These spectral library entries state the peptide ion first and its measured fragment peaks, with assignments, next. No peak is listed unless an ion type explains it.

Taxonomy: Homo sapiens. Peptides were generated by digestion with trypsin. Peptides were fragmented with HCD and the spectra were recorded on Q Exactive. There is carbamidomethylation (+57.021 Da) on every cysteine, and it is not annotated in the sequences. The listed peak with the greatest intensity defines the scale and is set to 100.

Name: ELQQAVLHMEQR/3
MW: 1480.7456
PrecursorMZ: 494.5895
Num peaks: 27
101.071 45 immonium Q
102.055 11 a1
110.071 39 immonium H
175.119 13 y1
185.165 19 int. VL-CO
213.159 14 int. VL
215.139 73 a2
225.123 31 b2-H2O
242.150 9 int. LQ
251.150 11 int. LH
257.124 10 int. QQ
303.177 37 y2
350.663 77 y5^2+
353.181 28 b3-H2O
407.205 50 y6^2+
432.219 25 y3
456.739 21 y7^2+
492.257 44 y8^2+
547.281 30 y9-H2O^2+
547.775 49 y9-NH3^2+
563.259 82 y4
611.310 36 y10-H2O^2+
611.804 51 y10-NH3^2+
700.318 100 y5
813.401 76 y6
912.469 22 y7
983.506 23 y8
Chance of being right: 99%